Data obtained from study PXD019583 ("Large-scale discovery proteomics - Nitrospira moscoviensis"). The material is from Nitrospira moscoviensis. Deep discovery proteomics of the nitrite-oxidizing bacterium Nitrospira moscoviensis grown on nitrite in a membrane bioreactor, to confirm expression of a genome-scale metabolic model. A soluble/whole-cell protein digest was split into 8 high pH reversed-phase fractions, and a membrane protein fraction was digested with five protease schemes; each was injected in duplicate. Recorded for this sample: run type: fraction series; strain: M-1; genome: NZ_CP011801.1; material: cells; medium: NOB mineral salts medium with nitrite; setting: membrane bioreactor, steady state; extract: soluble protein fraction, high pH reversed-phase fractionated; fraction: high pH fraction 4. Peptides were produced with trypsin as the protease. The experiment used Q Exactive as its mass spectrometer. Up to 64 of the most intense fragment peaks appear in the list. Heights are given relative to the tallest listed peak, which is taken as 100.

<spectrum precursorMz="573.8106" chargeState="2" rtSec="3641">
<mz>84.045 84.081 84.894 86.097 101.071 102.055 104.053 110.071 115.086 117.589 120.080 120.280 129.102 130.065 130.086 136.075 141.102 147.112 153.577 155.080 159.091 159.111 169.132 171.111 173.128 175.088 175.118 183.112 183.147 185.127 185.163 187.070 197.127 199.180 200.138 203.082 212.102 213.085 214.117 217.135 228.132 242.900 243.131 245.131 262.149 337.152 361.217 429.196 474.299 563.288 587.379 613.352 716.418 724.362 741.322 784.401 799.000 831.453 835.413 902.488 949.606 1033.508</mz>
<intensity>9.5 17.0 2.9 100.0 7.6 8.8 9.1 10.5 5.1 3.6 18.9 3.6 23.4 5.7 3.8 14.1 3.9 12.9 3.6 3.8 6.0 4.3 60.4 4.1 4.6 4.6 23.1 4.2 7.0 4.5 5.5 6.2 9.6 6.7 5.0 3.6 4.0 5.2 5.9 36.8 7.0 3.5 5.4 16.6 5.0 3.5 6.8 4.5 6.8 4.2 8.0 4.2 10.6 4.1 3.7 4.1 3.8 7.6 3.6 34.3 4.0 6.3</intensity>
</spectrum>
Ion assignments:
- y(1) +R, 175.118
- y(2) +S, 262.149
- y(3) +V, 361.217
- y(4) +L, 474.299
- y(5) +L, 587.379
- y(6) +E, 716.418
- y(7) +D, 831.453
- y(8) +A, 902.488
- b(2) +LM, 245.131
- a(2), 217.135
- int. MA-28, 175.088
- int. AD, 187.070
- int. MA, 203.082
- int. EL, 243.131
- int. ADEL, 429.196
- imm E-18, 84.045
- imm L/I, 86.097
- imm E, 102.055
- imm M, 104.053
Rank 1: LMADELLVSR - confident
Modifications: none
Chemical formula: C49H87N13O16S
Mass error: -4.2 ppm
Matched intensity: 48%
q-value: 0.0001
Protein's organism: Nitrospira moscoviensis
Order taken from the database: L1-M2